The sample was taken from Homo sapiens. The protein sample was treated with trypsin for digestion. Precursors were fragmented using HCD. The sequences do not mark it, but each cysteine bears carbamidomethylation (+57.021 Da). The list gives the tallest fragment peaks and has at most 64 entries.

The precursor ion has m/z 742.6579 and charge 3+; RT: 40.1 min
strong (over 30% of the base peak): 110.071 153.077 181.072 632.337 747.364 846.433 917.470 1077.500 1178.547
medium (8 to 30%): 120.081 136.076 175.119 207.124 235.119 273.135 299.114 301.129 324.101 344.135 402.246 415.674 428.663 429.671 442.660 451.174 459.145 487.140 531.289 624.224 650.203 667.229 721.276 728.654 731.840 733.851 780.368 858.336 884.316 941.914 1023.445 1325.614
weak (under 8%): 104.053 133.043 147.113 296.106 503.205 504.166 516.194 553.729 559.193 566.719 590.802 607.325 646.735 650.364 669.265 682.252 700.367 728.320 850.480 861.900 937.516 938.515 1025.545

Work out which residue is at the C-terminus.
R = arginine.

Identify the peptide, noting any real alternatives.
[Carbamyl]-HYCYPHFTCAVDTENIR
Estimated confidence: almost certain, 99%

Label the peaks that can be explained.
110.071 [imm H], 120.081 [imm F], 133.043 [imm C(cam)], 136.076 [imm Y], 153.077 [a1], 175.119 [y1], 181.072 [b1], 207.124 [internal-PH-CO], 235.119 [internal-PH], 296.106 [internal-YC-CO], 324.101 [internal-YC], 344.135 [b2], 402.246 [y3], 451.174 [b6++], 504.166 [b3], 531.289 [y4], 632.337 [y5], 667.229 [b4], 731.840 [y12++], 747.364 [y6], 780.368 [y13++], 846.433 [y7], 861.900 [y14++], 917.470 [y8], 941.914 [y15++], 1023.445 [y16++], 1077.500 [y9], 1178.547 [y10], 1325.614 [y11]

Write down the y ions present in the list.
y1, y3, y4, y5, y6, y7, y8, y9, y10, y11, y12, y13, y14, y15 and y16.

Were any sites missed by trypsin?
Missed cleavages: none.